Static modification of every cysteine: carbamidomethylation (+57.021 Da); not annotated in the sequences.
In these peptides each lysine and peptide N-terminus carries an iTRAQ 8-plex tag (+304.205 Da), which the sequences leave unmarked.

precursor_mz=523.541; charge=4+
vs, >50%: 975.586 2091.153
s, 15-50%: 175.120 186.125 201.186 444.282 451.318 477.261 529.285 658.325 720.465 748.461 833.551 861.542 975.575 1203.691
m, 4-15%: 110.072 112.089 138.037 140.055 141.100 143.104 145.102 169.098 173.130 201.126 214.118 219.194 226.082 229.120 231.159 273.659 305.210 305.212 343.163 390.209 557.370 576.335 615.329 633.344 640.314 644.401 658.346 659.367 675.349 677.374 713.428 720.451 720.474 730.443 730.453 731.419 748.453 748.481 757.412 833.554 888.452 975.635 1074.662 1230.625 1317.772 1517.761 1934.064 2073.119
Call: RLSSINVENVETNRR
Conf.: 99%
Lower-ranked matches: none
Mods: only the fixed ones
Calculated monoisotopic mass: 2090.1499 Da
Matched intensity: 54%
From protein: Fructose-bisphosphate aldolase (Ahy_A07g032979, T2B9M0)
Position in protein: 39-53
Neutral mass: 2090.135 Da
Stretches of unproven order: T12-R14
Annotation:
- 175.120: y1
- 231.159: b1(2+)
- 273.659: y4(2+)
- 305.212: cleaved tag
- 343.163: int. NVE
- 529.285: y4-17
- 557.370: b2-17
- 644.401: b3-17
- 658.325: y5-17
- 659.367: b9(2+)
- 675.349: y5
- 720.465: a4
- 730.453: b4-18
- 748.461: b4
- 833.551: a5
- 861.542: b5
- 888.452: y7
- 975.586: b6
- 1074.662: b7
- 1203.691: b8
- 1230.625: y10
- 1517.761: y13
- 2091.153: prec

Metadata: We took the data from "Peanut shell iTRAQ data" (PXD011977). This one is from Arachis hypogaea. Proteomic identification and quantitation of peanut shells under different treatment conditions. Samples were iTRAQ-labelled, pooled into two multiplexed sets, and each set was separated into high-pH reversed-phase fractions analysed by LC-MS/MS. Recorded for this sample: run type: fraction series; material: shell; extract: high-pH reversed-phase peptide fraction; itraq channels: mixed treatment conditions. Enzymatic digestion was performed using trypsin. Acquisition was done on TripleTOF 5600.